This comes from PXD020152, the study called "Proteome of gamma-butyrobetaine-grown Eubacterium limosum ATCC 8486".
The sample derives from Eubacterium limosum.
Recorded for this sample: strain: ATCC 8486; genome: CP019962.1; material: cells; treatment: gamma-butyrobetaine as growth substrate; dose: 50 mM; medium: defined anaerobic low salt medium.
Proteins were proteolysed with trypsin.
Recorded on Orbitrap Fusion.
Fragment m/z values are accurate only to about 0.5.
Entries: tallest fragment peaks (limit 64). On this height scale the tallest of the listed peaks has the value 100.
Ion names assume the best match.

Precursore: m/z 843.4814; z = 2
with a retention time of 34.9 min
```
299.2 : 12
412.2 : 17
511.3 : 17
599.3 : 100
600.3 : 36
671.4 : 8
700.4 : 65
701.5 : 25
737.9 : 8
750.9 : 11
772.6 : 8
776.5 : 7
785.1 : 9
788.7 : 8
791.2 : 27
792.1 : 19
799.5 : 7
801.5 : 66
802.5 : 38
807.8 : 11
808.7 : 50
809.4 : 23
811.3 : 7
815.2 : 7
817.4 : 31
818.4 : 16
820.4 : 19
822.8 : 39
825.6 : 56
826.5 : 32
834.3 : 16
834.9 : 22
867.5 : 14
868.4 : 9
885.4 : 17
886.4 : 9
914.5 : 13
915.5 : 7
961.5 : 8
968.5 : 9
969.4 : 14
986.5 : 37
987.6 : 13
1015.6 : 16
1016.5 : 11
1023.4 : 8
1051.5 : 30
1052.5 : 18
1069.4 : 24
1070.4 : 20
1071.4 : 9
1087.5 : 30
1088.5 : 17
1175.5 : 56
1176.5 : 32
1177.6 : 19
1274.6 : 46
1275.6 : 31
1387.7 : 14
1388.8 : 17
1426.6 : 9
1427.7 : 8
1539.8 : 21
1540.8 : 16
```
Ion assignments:
599.3 → y5
700.4 → y6
801.5 → y7
914.5 → y8
1015.6 → y9
1175.5 → y10
1274.6 → y11
1387.7 → y12
750.9 → y13^2
299.2 → b3
412.2 → b4
511.3 → b5
671.4 → b6
885.4 → b8
986.5 → b9
1087.5 → b10
1426.6 → b13
1539.8 → b14
867.5 → b8-H2O
968.5 → b9-H2O
969.4 → b9-NH3
1069.4 → b10-H2O
834.3 → p-H2O^2
600.3 → y5 isotope
701.5 → y6 isotope
802.5 → y7 isotope
886.4 → b8 isotope
915.5 → y8 isotope
987.6 → b9 isotope
1016.5 → y9 isotope
1070.4 → b10-H2O isotope
1088.5 → b10 isotope
1176.5 → y10 isotope
1275.6 → y11 isotope
1427.7 → b13 isotope
1540.8 → b14 isotope
Interpretation: NALLVC(+57.02)TITTPELLK
How sure: secure, 99%
PTMs: carbamidomethylation on C6; Elemental formula: C75H132N18O23S; Mass error: +2.9 ppm; Intensity explained: 63%; Bond coverage: 11 of 14; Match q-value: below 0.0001; Neutral mass: 1684.948 Da